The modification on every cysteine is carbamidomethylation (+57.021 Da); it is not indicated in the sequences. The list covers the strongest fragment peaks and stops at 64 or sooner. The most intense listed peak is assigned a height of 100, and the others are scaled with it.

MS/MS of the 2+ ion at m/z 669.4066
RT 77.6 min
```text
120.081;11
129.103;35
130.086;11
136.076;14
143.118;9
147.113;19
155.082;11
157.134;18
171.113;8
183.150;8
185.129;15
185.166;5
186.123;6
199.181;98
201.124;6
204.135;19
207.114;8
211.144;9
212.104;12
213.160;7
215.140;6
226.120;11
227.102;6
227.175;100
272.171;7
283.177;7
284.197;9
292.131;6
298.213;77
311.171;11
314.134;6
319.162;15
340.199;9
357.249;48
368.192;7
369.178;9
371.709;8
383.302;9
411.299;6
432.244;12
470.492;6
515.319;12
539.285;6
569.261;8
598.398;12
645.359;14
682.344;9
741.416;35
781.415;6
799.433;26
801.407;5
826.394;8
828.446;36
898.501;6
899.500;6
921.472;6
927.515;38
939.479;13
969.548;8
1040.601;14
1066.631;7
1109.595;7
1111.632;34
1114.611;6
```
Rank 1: LIAIVSPESAPIK - 0.99
Elemental formula: C62H108N14O18 | Theoretical neutral mass: 1336.7966 Da | Precursor mass error: +1.5 ppm | Backbone bonds with an ion: 8 of 12 | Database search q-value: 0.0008 | Residues whose order the peaks leave open: P7-E8, S9-A10, P11-I12
Peak assignments:
- 129.103: y1-H2O
- 130.086: y1-NH3
- 147.113: y1
- 157.134: IA-CO internal
- 183.150: PI-CO internal
- 185.129: IA internal
- 185.166: IV-CO internal
- 199.181: a2
- 211.144: PI internal
- 213.160: IV internal
- 227.102: PE internal
- 227.175: b2
- 284.197: AIV internal
- 298.213: b3
- 314.134: SPE internal
- 357.249: y3
- 383.302: a4
- 411.299: b4
- 515.319: y5
- 741.416: y7
- 828.446: y8
- 927.515: y9
- 1040.601: y10
- 1111.632: y11

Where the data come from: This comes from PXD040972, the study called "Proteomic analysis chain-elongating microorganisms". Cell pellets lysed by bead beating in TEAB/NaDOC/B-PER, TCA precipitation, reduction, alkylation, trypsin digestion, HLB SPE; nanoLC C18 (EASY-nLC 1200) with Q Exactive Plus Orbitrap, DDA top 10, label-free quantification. The sample: organism: Clostridium kluyveri-dominated enrichment culture; material: cell pellet; medium: mineral medium. Proteins were cut into peptides with trypsin. Fragmentation | HCD.